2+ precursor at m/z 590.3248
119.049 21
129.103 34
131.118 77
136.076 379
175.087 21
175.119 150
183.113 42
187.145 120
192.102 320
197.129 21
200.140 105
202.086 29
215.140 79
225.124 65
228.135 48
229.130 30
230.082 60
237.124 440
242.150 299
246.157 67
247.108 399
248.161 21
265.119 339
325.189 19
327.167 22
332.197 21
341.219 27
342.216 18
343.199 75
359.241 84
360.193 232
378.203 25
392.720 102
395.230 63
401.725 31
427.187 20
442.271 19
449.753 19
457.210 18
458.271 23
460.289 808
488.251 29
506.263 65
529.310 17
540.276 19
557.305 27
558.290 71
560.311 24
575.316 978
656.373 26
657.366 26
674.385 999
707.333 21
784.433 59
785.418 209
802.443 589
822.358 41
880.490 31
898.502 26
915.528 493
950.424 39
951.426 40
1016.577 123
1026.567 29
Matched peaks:
y1 +R: 175.119
y2 +A: 246.157
y3 +I: 359.241
y4 +T: 460.289
y5 +N(+0.98): 575.316
y6 +V: 674.385
y7 +Q: 802.443
y7++: 401.725
y8 +L: 915.528
y8++: 458.271
y9 +T: 1016.577
b2 +YT: 265.119
b3 +L: 378.203
b4 +Q: 506.263
y2-NH3: 229.130
y3-NH3: 342.216
y5-H2O: 557.305
y5-NH3: 558.290
y6-H2O: 656.373
y7-H2O: 784.433
y7-NH3: 785.418
y7-H2O++: 392.720
y8-NH3: 898.502
y8-NH3++: 449.753
b2-H2O: 247.108
b3-H2O: 360.193
b4-H2O: 488.251
a2: 237.124
internal TL-CO: 187.145
internal TL-H2O: 197.129
internal QV-CO: 200.140
internal TL: 215.140
internal QV: 228.135
internal LQ: 242.150
internal TLQ-H2O: 325.189
internal LQV: 341.219
internal TLQ: 343.199
immonium Y: 136.076
Best candidate: YTLQVN(+0.98)TIAR (99%)
Calculated monoisotopic mass: 1178.6295 Da
Precursor error: +4.7 ppm
Cleavages seen: 9 of 9

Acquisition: Sample origin: Homo sapiens. Digestion: trypsin. Spectra were acquired by HCD fragmentation.